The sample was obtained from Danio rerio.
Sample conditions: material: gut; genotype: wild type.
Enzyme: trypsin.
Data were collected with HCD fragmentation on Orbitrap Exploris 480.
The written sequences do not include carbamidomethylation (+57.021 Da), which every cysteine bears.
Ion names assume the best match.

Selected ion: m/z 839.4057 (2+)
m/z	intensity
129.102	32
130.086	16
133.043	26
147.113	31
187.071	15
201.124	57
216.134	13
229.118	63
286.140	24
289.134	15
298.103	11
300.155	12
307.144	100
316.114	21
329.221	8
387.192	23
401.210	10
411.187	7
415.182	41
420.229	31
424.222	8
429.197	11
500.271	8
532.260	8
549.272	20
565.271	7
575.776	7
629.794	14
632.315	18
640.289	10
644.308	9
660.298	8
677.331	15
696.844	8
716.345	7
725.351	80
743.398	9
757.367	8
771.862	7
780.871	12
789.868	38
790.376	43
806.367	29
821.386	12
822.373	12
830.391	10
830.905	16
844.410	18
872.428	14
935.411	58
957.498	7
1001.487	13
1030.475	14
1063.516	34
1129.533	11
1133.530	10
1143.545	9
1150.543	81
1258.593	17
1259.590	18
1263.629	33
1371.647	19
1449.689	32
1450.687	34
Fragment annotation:
129.102: y1-H2O
130.086: y1-NH3
133.043: imm(C(cam))
147.113: y1
187.071: internal-EG
201.124: a2
216.134: internal-SK
229.118: b2
286.140: b3
289.134: y2-H2O
298.103: internal-EGE-H2O
300.155: internal-GEL
307.144: y2
316.114: internal-EGE
329.221: internal-LSK
415.182: b4
420.229: y3
429.197: internal-EGEL
532.260: y8^2
549.272: y4
565.271: b10^2
575.776: y9^2
629.794: b11^2
632.315: y10^2
660.298: y5-NH3
677.331: y5
696.844: y11^2
716.345: y12-H2O^2
725.351: y12^2
743.398: b7
780.871: y13-H2O^2
789.868: y13^2
790.376: y13^2 M+1
806.367: y6
830.391: precursor-H2O^2
830.905: precursor-NH3^2
872.428: b8
935.411: y7
1001.487: b9
1063.516: y8
1129.533: b10
1133.530: y9-NH3
1150.543: y9
1258.593: b11
1259.590: b11 M+1
1263.629: y10
1371.647: b12
1449.689: y12
1450.687: y12 M+1
Leading candidate: VEGELSKEEQELCK (near certain, 99%)
Modifications: only the fixed ones | Intensity explained: 89% | Observed mass: 1676.797 Da